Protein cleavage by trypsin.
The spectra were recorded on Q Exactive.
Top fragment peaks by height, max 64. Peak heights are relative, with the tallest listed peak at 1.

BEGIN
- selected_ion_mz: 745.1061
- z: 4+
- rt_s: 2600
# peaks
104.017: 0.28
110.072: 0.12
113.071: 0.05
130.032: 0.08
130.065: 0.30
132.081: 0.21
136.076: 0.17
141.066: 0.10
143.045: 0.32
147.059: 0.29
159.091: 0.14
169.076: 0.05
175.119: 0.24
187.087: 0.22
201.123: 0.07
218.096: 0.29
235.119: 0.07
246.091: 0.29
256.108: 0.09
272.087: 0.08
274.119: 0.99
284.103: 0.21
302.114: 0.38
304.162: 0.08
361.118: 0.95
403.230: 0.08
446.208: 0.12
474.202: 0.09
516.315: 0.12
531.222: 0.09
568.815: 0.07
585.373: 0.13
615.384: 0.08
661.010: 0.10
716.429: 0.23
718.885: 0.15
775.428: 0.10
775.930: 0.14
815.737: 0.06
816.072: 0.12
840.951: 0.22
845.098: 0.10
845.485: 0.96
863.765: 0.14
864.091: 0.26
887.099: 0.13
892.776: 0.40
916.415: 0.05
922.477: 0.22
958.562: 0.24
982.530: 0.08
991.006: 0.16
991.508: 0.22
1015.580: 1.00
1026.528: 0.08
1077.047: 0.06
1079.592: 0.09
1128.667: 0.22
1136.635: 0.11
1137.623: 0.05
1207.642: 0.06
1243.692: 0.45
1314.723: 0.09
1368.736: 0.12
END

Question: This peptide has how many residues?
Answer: 27 amino acid residues.

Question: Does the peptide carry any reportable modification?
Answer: None to report.

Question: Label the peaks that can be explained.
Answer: 175.119 y1; 585.373 y5; 845.485 y7; 982.530 y8; 1079.592 y9; 1136.635 y10; 568.815 y10++; 1207.642 y11; 403.230 y11+++; 718.885 y14++; 775.428 y15++; 840.951 y16++; 922.477 y17++; 991.006 y18++; 661.010 y18+++; 1026.528 y19++; 1077.047 y20++; 815.737 y22+++; 863.765 y24+++; 892.776 y25+++; 302.114 b2; 284.103 b2-H2O; 274.119 a2; 235.119 PH internal; 110.072 imm. H; 136.076 imm. Y; 159.091 imm. W; 775.930 y15++ M+1; 816.072 y22+++ M+1; 991.508 y18++ M+1

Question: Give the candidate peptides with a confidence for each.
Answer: DWSGSYETAHYMLGTAAGPHPYPTIVR, very strong